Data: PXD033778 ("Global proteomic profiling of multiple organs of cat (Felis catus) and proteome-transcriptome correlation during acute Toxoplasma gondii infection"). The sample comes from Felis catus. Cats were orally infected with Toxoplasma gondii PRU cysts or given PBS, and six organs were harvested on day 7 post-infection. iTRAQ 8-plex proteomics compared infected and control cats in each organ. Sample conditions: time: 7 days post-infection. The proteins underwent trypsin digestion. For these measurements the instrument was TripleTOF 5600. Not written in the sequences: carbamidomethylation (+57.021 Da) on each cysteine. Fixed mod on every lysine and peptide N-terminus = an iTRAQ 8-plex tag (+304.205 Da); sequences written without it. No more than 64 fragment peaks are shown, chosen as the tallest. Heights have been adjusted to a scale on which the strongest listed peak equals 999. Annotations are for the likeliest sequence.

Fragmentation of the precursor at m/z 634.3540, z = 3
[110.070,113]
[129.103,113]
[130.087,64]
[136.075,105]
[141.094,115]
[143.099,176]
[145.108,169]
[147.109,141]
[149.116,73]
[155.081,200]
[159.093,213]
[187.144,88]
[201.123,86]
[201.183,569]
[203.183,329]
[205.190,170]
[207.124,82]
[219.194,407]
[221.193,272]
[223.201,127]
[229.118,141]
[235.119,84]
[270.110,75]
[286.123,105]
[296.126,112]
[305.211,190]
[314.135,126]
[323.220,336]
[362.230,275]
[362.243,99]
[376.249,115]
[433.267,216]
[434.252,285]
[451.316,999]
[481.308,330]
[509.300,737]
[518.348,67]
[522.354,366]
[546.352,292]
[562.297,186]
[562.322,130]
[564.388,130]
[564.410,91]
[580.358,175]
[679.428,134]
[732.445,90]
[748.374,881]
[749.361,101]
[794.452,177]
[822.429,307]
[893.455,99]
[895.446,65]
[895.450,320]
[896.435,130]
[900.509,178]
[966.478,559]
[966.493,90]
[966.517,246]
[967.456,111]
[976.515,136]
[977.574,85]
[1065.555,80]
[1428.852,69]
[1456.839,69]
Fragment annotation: 451.316 [y1]; 564.410 [y2]; 679.428 [y3]; 794.452 [y4]; 362.230 [b1]; 509.300 [b2]; 822.429 [b5]; 893.455 [b6]; 976.515 [b7-H2O]; 481.308 [a2]; 314.135 [PTD internal]; 305.211 [intact tag]
Peptide matches: {"GFPTDATLDDIK": "very strong"}
Theoretical neutral mass: 1900.0403 Da
Mass error: -0.1 ppm
Matched intensity: 27%
Taxon: Felis catus
Observed mass: 1900.040 Da
Residues the ladder does not order: P3-D5, T7-L8